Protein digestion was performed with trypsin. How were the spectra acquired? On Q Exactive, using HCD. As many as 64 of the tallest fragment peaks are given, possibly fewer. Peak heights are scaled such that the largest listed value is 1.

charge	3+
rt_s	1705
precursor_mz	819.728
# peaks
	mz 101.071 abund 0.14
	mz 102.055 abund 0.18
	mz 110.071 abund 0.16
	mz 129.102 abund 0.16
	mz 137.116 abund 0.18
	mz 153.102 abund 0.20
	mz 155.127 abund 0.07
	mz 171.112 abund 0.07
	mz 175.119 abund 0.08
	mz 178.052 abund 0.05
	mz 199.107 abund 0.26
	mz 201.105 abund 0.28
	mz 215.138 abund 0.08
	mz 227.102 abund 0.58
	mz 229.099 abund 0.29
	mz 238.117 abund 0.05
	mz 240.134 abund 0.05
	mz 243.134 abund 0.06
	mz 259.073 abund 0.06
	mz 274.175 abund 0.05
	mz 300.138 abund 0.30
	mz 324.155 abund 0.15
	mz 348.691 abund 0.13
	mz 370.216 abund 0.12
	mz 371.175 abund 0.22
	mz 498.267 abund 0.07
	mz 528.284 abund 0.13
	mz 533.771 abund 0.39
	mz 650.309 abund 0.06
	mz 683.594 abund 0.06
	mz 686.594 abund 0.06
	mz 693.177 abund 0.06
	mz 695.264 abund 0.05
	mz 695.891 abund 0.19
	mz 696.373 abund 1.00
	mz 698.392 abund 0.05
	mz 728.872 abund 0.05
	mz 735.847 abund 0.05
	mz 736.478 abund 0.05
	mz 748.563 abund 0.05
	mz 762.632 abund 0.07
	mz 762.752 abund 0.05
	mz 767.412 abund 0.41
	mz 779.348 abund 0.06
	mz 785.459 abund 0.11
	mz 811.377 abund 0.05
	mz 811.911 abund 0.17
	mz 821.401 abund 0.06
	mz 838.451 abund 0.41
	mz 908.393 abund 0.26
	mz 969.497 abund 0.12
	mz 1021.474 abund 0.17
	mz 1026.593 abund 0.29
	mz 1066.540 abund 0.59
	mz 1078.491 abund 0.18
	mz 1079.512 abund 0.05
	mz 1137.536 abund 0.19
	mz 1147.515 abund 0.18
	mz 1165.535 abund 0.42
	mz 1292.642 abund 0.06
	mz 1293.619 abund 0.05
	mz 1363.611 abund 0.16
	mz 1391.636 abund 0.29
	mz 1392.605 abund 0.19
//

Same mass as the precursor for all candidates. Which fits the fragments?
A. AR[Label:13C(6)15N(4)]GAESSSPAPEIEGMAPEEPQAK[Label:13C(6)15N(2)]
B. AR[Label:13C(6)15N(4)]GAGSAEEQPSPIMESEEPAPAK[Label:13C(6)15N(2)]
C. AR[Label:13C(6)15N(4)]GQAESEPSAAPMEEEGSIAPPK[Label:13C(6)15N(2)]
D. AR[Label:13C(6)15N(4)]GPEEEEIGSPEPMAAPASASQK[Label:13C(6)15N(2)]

Answer: D

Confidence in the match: 99%
Fragment matches:
  696.373 y7
  1066.540 y11
  227.102 int PE
  1165.535 b11
  767.412 y8
  838.451 y9
  533.771 y11++
  300.138 int PMA
  1391.636 b13
  229.099 int PM
  201.105 int PM-CO
  908.393 b8
  199.107 int PE-CO
  371.175 int PMAA
  1137.536 a11
  1147.515 b11-H2O
  137.116 y1-H2O
  1078.491 b10
  102.055 imm E
  1021.474 b9
  324.155 int PEP
  101.071 imm Q
  348.691 y7++
  528.284 y5
  370.216 y3
  969.497 y10
  215.138 int EI-CO
  155.127 y1
  171.112 int IG
  1292.642 y13
  779.348 b7
  243.134 int EI
  650.309 b6
  735.847 b14-H2O++
  240.134 int AAP